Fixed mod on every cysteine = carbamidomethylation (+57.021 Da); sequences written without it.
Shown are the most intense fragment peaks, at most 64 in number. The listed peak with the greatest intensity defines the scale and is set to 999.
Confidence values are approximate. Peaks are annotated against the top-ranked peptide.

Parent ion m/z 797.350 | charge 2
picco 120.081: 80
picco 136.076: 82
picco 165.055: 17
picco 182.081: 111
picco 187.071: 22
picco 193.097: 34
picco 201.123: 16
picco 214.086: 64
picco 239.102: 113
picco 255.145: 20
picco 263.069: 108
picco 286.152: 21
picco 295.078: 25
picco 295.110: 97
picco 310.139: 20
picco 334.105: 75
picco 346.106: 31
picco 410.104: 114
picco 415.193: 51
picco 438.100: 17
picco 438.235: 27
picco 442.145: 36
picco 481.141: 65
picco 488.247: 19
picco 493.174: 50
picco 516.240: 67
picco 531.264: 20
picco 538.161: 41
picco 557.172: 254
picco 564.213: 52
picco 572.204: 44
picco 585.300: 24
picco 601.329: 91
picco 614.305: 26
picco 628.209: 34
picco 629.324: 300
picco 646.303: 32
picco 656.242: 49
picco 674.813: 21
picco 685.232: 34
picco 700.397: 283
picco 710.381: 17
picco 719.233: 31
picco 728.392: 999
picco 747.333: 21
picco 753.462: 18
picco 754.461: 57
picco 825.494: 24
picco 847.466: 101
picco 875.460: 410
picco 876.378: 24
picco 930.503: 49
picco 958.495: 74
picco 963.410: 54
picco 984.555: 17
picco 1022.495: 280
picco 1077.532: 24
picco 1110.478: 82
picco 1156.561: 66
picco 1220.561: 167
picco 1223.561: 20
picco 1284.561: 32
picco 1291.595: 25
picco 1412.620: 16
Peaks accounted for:
182.081  y1
239.102  y2
310.139  y3
572.204  y5
719.233  y6
286.152  b2
415.193  b3
516.240  b4
629.324  b5
728.392  b6
875.460  b7
438.235  b7^2+
1022.495  b8
1284.561  b10
1412.620  b12
710.381  b6-H2O
958.495  b8-CH4SO
1220.561  b10-CH4SO
1291.595  b11-CH4SO
488.247  a4
601.329  a5
700.397  a6
847.466  a7
187.071  internal DA
263.069  internal M[+15.9949]D
295.078  internal M[+15.9949]M[+15.9949]
295.110  internal FM[+15.9949]
334.105  internal M[+15.9949]DA
410.104  internal M[+15.9949]M[+15.9949]D
442.145  internal FM[+15.9949]M[+15.9949]
481.141  internal M[+15.9949]M[+15.9949]DA
557.172  internal FM[+15.9949]M[+15.9949]D
120.081  immonium F
136.076  immonium Y
Top hit: REETLVFM[+15.9949]M[+15.9949]DAGY (prob. 99%)
PTMs: oxidation on M8 and oxidation on M9
Chemical formula: C68H104N16O24S2
Calculated mass: 1592.6851 Da
Intensity explained: 80%
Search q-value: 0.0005
Protein match: DUF432 domain-containing protein (NVIE_000120, A0A060HBN5)
Measured neutral mass: 1592.685 Da
Stretches of unproven order: R1-E2, M9-D10

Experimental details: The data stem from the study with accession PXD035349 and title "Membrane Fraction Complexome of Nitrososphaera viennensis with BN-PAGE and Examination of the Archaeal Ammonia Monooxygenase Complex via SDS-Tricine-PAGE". Organism of origin: Nitrososphaera viennensis EN76. Digestion: trypsin. Mass spectrometer used: Q Exactive HF. The software merged each recognised isotope cluster into one peak at charge 1.